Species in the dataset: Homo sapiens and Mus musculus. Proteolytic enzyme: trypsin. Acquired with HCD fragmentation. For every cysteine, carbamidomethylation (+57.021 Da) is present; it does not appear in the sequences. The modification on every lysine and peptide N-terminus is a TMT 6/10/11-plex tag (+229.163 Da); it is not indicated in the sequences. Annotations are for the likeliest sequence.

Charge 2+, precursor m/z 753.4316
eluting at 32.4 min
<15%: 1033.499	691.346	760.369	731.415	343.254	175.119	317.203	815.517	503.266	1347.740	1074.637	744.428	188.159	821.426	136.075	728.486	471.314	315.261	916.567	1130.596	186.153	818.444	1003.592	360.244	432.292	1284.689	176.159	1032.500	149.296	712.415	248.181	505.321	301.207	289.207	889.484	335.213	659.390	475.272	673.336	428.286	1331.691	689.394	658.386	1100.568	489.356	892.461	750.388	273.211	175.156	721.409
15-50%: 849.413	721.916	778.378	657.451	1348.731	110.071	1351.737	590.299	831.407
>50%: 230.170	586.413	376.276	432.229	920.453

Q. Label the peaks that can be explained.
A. 376.276 -> y1 +K | 489.356 -> y2 +L | 586.413 -> y3 +P | 657.451 -> y4 +A | 728.486 -> y5 +A | 815.517 -> y6 +S | 916.567 -> y7 +T | 1003.592 -> y8 +S | 1074.637 -> y9 +A | 317.203 -> b1 +S | 432.229 -> b2 +D | 503.266 -> b3 +A | 590.299 -> b4 +S | 691.346 -> b5 +T | 778.378 -> b6 +S | 849.413 -> b7 +A | 920.453 -> b8 +A | 1130.596 -> b10 +PL | 673.336 -> b5-H2O | 760.369 -> b6-H2O | 831.407 -> b7-H2O | 289.207 -> a1 | 475.272 -> a3 | 750.388 -> a6 | 821.426 -> a7 | 892.461 -> a8 | 744.428 -> prec-H2O 2+ | 230.170 -> tag ion

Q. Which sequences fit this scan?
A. SDASTSAAPLK [confident, 99%]